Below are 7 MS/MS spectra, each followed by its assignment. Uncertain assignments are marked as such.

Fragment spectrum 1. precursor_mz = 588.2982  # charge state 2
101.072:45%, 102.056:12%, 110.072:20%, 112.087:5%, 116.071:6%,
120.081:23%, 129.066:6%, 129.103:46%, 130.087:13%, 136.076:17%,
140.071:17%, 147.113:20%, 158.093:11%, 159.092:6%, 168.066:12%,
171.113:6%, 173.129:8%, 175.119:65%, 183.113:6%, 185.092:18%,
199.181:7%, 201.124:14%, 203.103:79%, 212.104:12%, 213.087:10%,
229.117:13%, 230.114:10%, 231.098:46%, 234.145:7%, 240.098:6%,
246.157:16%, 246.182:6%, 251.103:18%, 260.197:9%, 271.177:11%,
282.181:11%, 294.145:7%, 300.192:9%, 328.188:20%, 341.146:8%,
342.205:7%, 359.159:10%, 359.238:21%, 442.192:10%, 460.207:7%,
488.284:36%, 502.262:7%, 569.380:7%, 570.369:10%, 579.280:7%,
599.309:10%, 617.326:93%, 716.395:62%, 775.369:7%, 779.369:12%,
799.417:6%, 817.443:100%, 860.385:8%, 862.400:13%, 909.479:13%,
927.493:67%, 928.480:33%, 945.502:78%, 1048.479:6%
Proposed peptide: TEQTVEEIAR
Certainty: very high
Alternative assignments: none found
Precursor error: -1.0 ppm
Matched intensity: 67%
Backbone bonds with an ion: 8 of 9
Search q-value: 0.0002
Protein match: Zinc finger protein (Tb06.4F7.910, Q585W2)
Identified fragments:
101.072:45% = Q immonium, 102.056:12% = E immonium, 110.072:20% = n/a, 112.087:5% = R-NH3 immonium, 116.071:6% = n/a,
120.081:23% = n/a, 129.066:6% = n/a, 129.103:46% = n/a, 130.087:13% = n/a, 136.076:17% = n/a,
140.071:17% = n/a, 147.113:20% = n/a, 158.093:11% = y1-NH3+, 159.092:6% = n/a, 168.066:12% = n/a,
171.113:6% = n/a, 173.129:8% = internal-TV-CO, 175.119:65% = y1+, 183.113:6% = internal-TV-H2O, 185.092:18% = n/a,
199.181:7% = n/a, 201.124:14% = internal-TV, 203.103:79% = a2+, 212.104:12% = internal-QT-H2O, 213.087:10% = b2-H2O+,
229.117:13% = internal-VE, 230.114:10% = internal-QT, 231.098:46% = b2+, 234.145:7% = n/a, 240.098:6% = n/a,
246.157:16% = y2+, 246.182:6% = n/a, 251.103:18% = n/a, 260.197:9% = n/a, 271.177:11% = n/a,
282.181:11% = n/a, 294.145:7% = n/a, 300.192:9% = n/a, 328.188:20% = n/a, 341.146:8% = b3-H2O+,
342.205:7% = n/a, 359.159:10% = b3+, 359.238:21% = y3+, 442.192:10% = b4-H2O+, 460.207:7% = b4+,
488.284:36% = y4+, 502.262:7% = n/a, 569.380:7% = n/a, 570.369:10% = n/a, 579.280:7% = n/a,
599.309:10% = n/a, 617.326:93% = y5+, 716.395:62% = y6+, 775.369:7% = n/a, 779.369:12% = n/a,
799.417:6% = n/a, 817.443:100% = y7+, 860.385:8% = n/a, 862.400:13% = n/a, 909.479:13% = n/a,
927.493:67% = y8-H2O+, 928.480:33% = y8-NH3+, 945.502:78% = y8+, 1048.479:6% = n/a

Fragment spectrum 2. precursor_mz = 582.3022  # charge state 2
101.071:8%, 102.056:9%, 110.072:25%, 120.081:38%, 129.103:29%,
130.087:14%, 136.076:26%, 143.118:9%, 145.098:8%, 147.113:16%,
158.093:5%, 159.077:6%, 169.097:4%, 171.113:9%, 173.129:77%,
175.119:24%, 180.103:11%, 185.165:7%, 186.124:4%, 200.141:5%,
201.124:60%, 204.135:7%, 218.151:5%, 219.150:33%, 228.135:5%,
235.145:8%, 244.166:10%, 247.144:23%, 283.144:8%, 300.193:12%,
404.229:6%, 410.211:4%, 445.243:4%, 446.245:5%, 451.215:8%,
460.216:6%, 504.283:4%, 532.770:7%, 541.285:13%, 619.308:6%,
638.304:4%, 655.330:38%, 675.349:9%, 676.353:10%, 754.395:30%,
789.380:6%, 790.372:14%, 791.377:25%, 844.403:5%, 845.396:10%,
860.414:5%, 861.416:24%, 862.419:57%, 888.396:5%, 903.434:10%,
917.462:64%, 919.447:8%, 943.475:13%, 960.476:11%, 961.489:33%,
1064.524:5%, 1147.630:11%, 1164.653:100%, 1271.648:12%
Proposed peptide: VFYVNHQTR
Certainty: very high
Alternative assignments: none found
Precursor error: +1.3 ppm
Matched intensity: 33%
Backbone bonds with an ion: 7 of 8
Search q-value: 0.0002
Protein match: WW domain-containing protein (Tb08.5H5.350, Q57UK1)
Identified fragments:
101.071:8% = Q immonium, 102.056:9% = n/a, 110.072:25% = H immonium, 120.081:38% = F immonium, 129.103:29% = n/a,
130.087:14% = n/a, 136.076:26% = Y immonium, 143.118:9% = n/a, 145.098:8% = n/a, 147.113:16% = n/a,
158.093:5% = y1-NH3+, 159.077:6% = n/a, 169.097:4% = n/a, 171.113:9% = n/a, 173.129:77% = n/a,
175.119:24% = y1+, 180.103:11% = n/a, 185.165:7% = n/a, 186.124:4% = n/a, 200.141:5% = n/a,
201.124:60% = n/a, 204.135:7% = n/a, 218.151:5% = n/a, 219.150:33% = a2+, 228.135:5% = n/a,
235.145:8% = n/a, 244.166:10% = n/a, 247.144:23% = b2+, 283.144:8% = n/a, 300.193:12% = n/a,
404.229:6% = y3+, 410.211:4% = b3+, 445.243:4% = n/a, 446.245:5% = n/a, 451.215:8% = n/a,
460.216:6% = n/a, 504.283:4% = n/a, 532.770:7% = y8++, 541.285:13% = y4+, 619.308:6% = n/a,
638.304:4% = y5-NH3+, 655.330:38% = y5+, 675.349:9% = n/a, 676.353:10% = n/a, 754.395:30% = y6+,
789.380:6% = n/a, 790.372:14% = n/a, 791.377:25% = n/a, 844.403:5% = n/a, 845.396:10% = n/a,
860.414:5% = n/a, 861.416:24% = n/a, 862.419:57% = n/a, 888.396:5% = n/a, 903.434:10% = n/a,
917.462:64% = y7+, 919.447:8% = n/a, 943.475:13% = n/a, 960.476:11% = n/a, 961.489:33% = n/a,
1064.524:5% = y8+, 1147.630:11% = n/a, 1164.653:100% = n/a, 1271.648:12% = n/a

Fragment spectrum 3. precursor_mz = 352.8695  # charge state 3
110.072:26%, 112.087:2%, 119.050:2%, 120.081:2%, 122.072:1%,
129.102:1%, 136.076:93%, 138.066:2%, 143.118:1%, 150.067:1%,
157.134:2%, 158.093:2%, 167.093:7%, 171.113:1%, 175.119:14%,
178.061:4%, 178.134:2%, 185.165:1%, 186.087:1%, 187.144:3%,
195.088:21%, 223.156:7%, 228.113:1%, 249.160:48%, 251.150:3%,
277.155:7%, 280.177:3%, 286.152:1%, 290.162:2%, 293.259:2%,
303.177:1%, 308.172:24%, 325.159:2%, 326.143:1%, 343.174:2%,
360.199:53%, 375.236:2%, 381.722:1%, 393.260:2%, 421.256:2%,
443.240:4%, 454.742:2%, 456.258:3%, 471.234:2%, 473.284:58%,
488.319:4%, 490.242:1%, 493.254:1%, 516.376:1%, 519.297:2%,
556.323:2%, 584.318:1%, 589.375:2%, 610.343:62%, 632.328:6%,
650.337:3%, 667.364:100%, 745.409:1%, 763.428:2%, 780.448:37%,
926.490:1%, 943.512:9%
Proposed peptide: LYLGHIGQR
Certainty: very high
Alternative assignments: none found
Precursor error: -0.9 ppm
Matched intensity: 91%
Backbone bonds with an ion: 8 of 8
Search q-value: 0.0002
Protein match: Alanine aminotransferase, putative (TB927.1.3950, Q4GYI2)
Identified fragments:
110.072:26% = H immonium, 112.087:2% = R-NH3 immonium, 119.050:2% = n/a, 120.081:2% = n/a, 122.072:1% = n/a,
129.102:1% = n/a, 136.076:93% = Y immonium, 138.066:2% = n/a, 143.118:1% = internal-LG-CO, 150.067:1% = n/a,
157.134:2% = n/a, 158.093:2% = y1-NH3+, 167.093:7% = internal-GH-CO, 171.113:1% = internal-LG, 175.119:14% = y1+,
178.061:4% = n/a, 178.134:2% = n/a, 185.165:1% = n/a, 186.087:1% = internal-GQ, 187.144:3% = n/a,
195.088:21% = internal-GH, 223.156:7% = internal-HI-CO, 228.113:1% = n/a, 249.160:48% = a2+, 251.150:3% = internal-HI,
277.155:7% = b2+, 280.177:3% = n/a, 286.152:1% = y2-NH3+, 290.162:2% = n/a, 293.259:2% = n/a,
303.177:1% = y2+, 308.172:24% = internal-LGH, 325.159:2% = n/a, 326.143:1% = n/a, 343.174:2% = y3-NH3+,
360.199:53% = y3+, 375.236:2% = n/a, 381.722:1% = n/a, 393.260:2% = n/a, 421.256:2% = internal-LGHI,
443.240:4% = n/a, 454.742:2% = n/a, 456.258:3% = y4-NH3+, 471.234:2% = internal-YLGH, 473.284:58% = y4+,
488.319:4% = n/a, 490.242:1% = n/a, 493.254:1% = n/a, 516.376:1% = n/a, 519.297:2% = n/a,
556.323:2% = a5+, 584.318:1% = b5+, 589.375:2% = n/a, 610.343:62% = y5+, 632.328:6% = n/a,
650.337:3% = y6-NH3+, 667.364:100% = y6+, 745.409:1% = n/a, 763.428:2% = y7-NH3+, 780.448:37% = y7+,
926.490:1% = y8-NH3+, 943.512:9% = y8+

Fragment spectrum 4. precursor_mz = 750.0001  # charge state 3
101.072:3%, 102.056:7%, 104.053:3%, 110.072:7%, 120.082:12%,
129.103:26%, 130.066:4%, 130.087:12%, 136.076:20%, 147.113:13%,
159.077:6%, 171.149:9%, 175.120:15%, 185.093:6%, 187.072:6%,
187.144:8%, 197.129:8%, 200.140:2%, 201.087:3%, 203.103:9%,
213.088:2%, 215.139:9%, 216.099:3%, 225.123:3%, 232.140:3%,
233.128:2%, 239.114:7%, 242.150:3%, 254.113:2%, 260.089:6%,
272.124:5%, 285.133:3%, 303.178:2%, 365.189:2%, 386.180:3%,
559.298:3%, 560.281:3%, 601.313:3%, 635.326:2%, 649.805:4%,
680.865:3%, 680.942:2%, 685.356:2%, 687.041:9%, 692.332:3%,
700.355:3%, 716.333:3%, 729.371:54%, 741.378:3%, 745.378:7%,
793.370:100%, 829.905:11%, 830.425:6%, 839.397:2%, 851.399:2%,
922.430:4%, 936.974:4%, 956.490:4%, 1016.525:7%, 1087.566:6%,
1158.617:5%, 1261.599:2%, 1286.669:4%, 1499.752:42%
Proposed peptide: TTSYSDGGAADTTGGIPM[Oxidation]C[Carbamidomethyl]TLR
Certainty: low
Alternative assignments: none found
Identified fragments:
101.072:3% = n/a, 102.056:7% = n/a, 104.053:3% = M immonium, 110.072:7% = n/a, 120.082:12% = n/a,
129.103:26% = n/a, 130.066:4% = n/a, 130.087:12% = n/a, 136.076:20% = Y immonium, 147.113:13% = n/a,
159.077:6% = n/a, 171.149:9% = n/a, 175.120:15% = y1+, 185.093:6% = b2-H2O+, 187.072:6% = n/a,
187.144:8% = n/a, 197.129:8% = n/a, 200.140:2% = n/a, 201.087:3% = n/a, 203.103:9% = b2+,
213.088:2% = n/a, 215.139:9% = n/a, 216.099:3% = internal-TGG, 225.123:3% = n/a, 232.140:3% = n/a,
233.128:2% = n/a, 239.114:7% = n/a, 242.150:3% = n/a, 254.113:2% = n/a, 260.089:6% = internal-SDG,
272.124:5% = b3-H2O+, 285.133:3% = n/a, 303.178:2% = n/a, 365.189:2% = n/a, 386.180:3% = n/a,
559.298:3% = n/a, 560.281:3% = n/a, 601.313:3% = n/a, 635.326:2% = n/a, 649.805:4% = n/a,
680.865:3% = n/a, 680.942:2% = n/a, 685.356:2% = n/a, 687.041:9% = n/a, 692.332:3% = n/a,
700.355:3% = n/a, 716.333:3% = n/a, 729.371:54% = y6-CH4SO+, 741.378:3% = n/a, 745.378:7% = n/a,
793.370:100% = y6+, 829.905:11% = n/a, 830.425:6% = n/a, 839.397:2% = n/a, 851.399:2% = n/a,
922.430:4% = n/a, 936.974:4% = n/a, 956.490:4% = n/a, 1016.525:7% = n/a, 1087.566:6% = n/a,
1158.617:5% = n/a, 1261.599:2% = n/a, 1286.669:4% = n/a, 1499.752:42% = n/a

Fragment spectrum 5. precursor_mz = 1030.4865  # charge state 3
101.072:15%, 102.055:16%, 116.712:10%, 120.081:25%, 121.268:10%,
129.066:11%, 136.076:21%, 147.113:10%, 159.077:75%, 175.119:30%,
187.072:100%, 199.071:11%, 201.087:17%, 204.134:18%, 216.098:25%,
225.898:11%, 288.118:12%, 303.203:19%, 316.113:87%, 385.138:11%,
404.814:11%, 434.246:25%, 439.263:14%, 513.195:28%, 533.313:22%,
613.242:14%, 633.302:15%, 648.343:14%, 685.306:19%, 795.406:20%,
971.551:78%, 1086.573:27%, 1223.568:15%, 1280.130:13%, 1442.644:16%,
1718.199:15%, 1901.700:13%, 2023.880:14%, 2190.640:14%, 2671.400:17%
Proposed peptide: DAESQINEGDLFHFDDAVDPILDVMVGK
Certainty: high
Alternative assignments: none found
Precursor error: +1.3 ppm
Matched intensity: 70%
Backbone bonds with an ion: 12 of 27
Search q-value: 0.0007
Protein match: Radial spoke protein 3, putative (Tb11.47.0034, Q387D7)
Identified fragments:
101.072:15% = Q immonium, 102.055:16% = E immonium, 116.712:10% = n/a, 120.081:25% = F immonium, 121.268:10% = n/a,
129.066:11% = n/a, 136.076:21% = n/a, 147.113:10% = y1+, 159.077:75% = a2+, 175.119:30% = n/a,
187.072:100% = b2+, 199.071:11% = n/a, 201.087:17% = internal-AE, 204.134:18% = y2+, 216.098:25% = internal-SQ,
225.898:11% = n/a, 288.118:12% = a3+, 303.203:19% = y3+, 316.113:87% = b3+, 385.138:11% = b4-H2O+,
404.814:11% = n/a, 434.246:25% = y4+, 439.263:14% = n/a, 513.195:28% = b5-H2O+, 533.313:22% = y5+,
613.242:14% = n/a, 633.302:15% = n/a, 648.343:14% = y6+, 685.306:19% = n/a, 795.406:20% = n/a,
971.551:78% = y9+, 1086.573:27% = y10+, 1223.568:15% = y22++, 1280.130:13% = y23++, 1442.644:16% = n/a,
1718.199:15% = n/a, 1901.700:13% = n/a, 2023.880:14% = n/a, 2190.640:14% = n/a, 2671.400:17% = n/a

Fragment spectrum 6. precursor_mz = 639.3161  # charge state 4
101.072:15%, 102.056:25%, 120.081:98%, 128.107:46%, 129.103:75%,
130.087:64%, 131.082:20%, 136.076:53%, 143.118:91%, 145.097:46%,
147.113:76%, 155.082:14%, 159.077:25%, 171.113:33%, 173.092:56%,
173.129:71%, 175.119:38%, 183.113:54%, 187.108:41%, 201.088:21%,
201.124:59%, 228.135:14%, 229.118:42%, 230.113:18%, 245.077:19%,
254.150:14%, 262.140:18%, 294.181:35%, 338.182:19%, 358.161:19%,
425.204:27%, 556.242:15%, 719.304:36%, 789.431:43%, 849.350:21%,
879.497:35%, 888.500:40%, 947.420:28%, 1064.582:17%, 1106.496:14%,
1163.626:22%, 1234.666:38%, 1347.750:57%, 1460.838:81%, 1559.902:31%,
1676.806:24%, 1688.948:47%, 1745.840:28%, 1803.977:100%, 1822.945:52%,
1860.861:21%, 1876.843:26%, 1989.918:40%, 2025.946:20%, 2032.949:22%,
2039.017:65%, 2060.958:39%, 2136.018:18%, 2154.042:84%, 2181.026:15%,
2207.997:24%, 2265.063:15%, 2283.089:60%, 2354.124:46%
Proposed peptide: VTAEDTDEGFRPTSGRVEEIAFK
Certainty: high
Alternative assignments: none found
Precursor error: +0.2 ppm
Matched intensity: 38%
Backbone bonds with an ion: 8 of 22
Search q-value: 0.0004
Protein match: Acetyl-CoA carboxylase, putative (Tb08.10K10.720, Q57YR7)
Identified fragments:
101.072:15% = n/a, 102.056:25% = E immonium, 120.081:98% = F immonium, 128.107:46% = n/a, 129.103:75% = y1-H2O+,
130.087:64% = y1-NH3+, 131.082:20% = n/a, 136.076:53% = n/a, 143.118:91% = n/a, 145.097:46% = n/a,
147.113:76% = y1+, 155.082:14% = n/a, 159.077:25% = n/a, 171.113:33% = n/a, 173.092:56% = n/a,
173.129:71% = a2+, 175.119:38% = n/a, 183.113:54% = y3++, 187.108:41% = n/a, 201.088:21% = n/a,
201.124:59% = b2+, 228.135:14% = n/a, 229.118:42% = n/a, 230.113:18% = n/a, 245.077:19% = n/a,
254.150:14% = b3-H2O+, 262.140:18% = n/a, 294.181:35% = y2+, 338.182:19% = n/a, 358.161:19% = internal-VEE,
425.204:27% = n/a, 556.242:15% = n/a, 719.304:36% = n/a, 789.431:43% = n/a, 849.350:21% = n/a,
879.497:35% = n/a, 888.500:40% = n/a, 947.420:28% = n/a, 1064.582:17% = n/a, 1106.496:14% = n/a,
1163.626:22% = n/a, 1234.666:38% = n/a, 1347.750:57% = n/a, 1460.838:81% = n/a, 1559.902:31% = n/a,
1676.806:24% = n/a, 1688.948:47% = n/a, 1745.840:28% = n/a, 1803.977:100% = n/a, 1822.945:52% = y16+,
1860.861:21% = n/a, 1876.843:26% = n/a, 1989.918:40% = n/a, 2025.946:20% = n/a, 2032.949:22% = n/a,
2039.017:65% = y18+, 2060.958:39% = n/a, 2136.018:18% = y19-H2O+, 2154.042:84% = y19+, 2181.026:15% = n/a,
2207.997:24% = n/a, 2265.063:15% = y20-H2O+, 2283.089:60% = y20+, 2354.124:46% = y21+

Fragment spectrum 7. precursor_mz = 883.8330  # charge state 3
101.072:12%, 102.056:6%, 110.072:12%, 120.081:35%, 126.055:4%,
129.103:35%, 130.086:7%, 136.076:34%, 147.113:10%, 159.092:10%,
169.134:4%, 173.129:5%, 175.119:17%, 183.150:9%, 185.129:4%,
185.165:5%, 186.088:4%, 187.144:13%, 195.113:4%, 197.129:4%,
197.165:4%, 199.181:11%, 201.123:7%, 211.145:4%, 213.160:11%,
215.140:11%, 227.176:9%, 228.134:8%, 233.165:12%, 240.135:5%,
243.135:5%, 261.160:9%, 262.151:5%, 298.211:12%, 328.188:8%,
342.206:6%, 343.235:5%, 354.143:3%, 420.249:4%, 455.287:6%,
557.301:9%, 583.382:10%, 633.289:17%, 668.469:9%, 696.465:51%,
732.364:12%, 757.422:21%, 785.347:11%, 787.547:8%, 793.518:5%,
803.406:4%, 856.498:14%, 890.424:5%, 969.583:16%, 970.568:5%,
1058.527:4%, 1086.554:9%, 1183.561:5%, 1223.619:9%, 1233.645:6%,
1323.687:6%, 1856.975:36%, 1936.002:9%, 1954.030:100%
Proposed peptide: KIVLELPPPYNTDTVLVSLHSVSK
Certainty: high
Alternative assignments: none found
Precursor error: -0.7 ppm
Matched intensity: 59%
Backbone bonds with an ion: 9 of 23
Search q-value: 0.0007
Protein match: Alanine aminotransferase, putative (TB927.1.3950, Q4GYI2)
Identified fragments:
101.072:12% = n/a, 102.056:6% = E immonium, 110.072:12% = H immonium, 120.081:35% = n/a, 126.055:4% = n/a,
129.103:35% = y1-H2O+, 130.086:7% = y1-NH3+, 136.076:34% = Y immonium, 147.113:10% = y1+, 159.092:10% = n/a,
169.134:4% = n/a, 173.129:5% = internal-TV-CO, 175.119:17% = n/a, 183.150:9% = internal-LP-CO, 185.129:4% = n/a,
185.165:5% = internal-IV-CO, 186.088:4% = n/a, 187.144:13% = n/a, 195.113:4% = internal-PP, 197.129:4% = n/a,
197.165:4% = n/a, 199.181:11% = n/a, 201.123:7% = internal-TV, 211.145:4% = internal-LP, 213.160:11% = internal-IV,
215.140:11% = internal-LE-CO, 227.176:9% = n/a, 228.134:8% = n/a, 233.165:12% = n/a, 240.135:5% = n/a,
243.135:5% = internal-LE, 261.160:9% = n/a, 262.151:5% = n/a, 298.211:12% = n/a, 328.188:8% = n/a,
342.206:6% = internal-VLE, 343.235:5% = n/a, 354.143:3% = n/a, 420.249:4% = y4+, 455.287:6% = internal-IVLE,
557.301:9% = y5+, 583.382:10% = b5+, 633.289:17% = n/a, 668.469:9% = a6+, 696.465:51% = b6+,
732.364:12% = n/a, 757.422:21% = y7+, 785.347:11% = n/a, 787.547:8% = n/a, 793.518:5% = b7+,
803.406:4% = n/a, 856.498:14% = y8+, 890.424:5% = n/a, 969.583:16% = y9+, 970.568:5% = n/a,
1058.527:4% = n/a, 1086.554:9% = n/a, 1183.561:5% = n/a, 1223.619:9% = n/a, 1233.645:6% = n/a,
1323.687:6% = n/a, 1856.975:36% = y17+, 1936.002:9% = n/a, 1954.030:100% = y18+

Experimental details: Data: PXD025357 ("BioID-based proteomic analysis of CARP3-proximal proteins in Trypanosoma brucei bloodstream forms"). Sample source (organism): Trypanosoma brucei. The proteins underwent trypsin digestion. The mass spectrometer used for acquisition was Q Exactive. Where isotope peaks gave a fragment's charge, it was converted to its singly charged m/z.